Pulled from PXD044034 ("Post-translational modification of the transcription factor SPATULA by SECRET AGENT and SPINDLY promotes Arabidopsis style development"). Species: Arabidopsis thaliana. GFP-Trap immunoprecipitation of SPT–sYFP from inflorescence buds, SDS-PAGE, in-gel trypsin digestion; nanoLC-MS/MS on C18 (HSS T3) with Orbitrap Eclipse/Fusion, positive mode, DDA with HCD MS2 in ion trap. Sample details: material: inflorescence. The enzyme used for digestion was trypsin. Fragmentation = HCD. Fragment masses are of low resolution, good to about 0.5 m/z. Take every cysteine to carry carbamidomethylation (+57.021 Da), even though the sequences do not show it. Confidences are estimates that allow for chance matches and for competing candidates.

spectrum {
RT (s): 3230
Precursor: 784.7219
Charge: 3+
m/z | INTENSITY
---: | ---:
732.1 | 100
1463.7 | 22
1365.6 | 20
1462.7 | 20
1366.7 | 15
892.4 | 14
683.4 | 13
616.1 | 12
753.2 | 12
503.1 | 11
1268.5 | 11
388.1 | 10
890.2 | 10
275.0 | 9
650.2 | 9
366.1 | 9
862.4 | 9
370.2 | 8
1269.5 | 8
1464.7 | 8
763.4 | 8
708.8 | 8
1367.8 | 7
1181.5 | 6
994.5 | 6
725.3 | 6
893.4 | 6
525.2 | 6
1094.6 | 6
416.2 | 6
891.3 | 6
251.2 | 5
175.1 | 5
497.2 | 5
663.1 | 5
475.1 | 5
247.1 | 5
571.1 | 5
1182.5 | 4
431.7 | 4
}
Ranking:
* IN[+0.9840]HHLHHPPSSSDEISQFLR [0.95]
Modifications: deamidation on N2
Molecular formula: C103H154N32O32
Share of listed intensity explained: 82%
Bonds covered: 14 of 19
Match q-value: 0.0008
Precursor neutral mass: 2351.144 Da
Peak identities:
175.1 → y1 +R
650.2 → y5
763.4 → y6 +I
892.4 → y7 +E
1094.6 → y9 +SD
1181.5 → y10 +S
1268.5 → y11 +S
1365.6 → y12 +P
683.4 → y12++
1462.7 → y13 +P
732.1 → y13++
994.5 → y17++
663.1 → y17+++
708.8 → y18+++ +H
366.1 → b3 +IN[+0.9840]H
503.1 → b4 +H
616.1 → b5 +L
753.2 → b6 +H
890.2 → b7 +H
475.1 → a4
725.3 → a6
862.4 → a7
891.3 → b7 M+1
893.4 → y7 M+1
1182.5 → y10 M+1
1269.5 → y11 M+1
1366.7 → y12 M+1
1463.7 → y13 M+1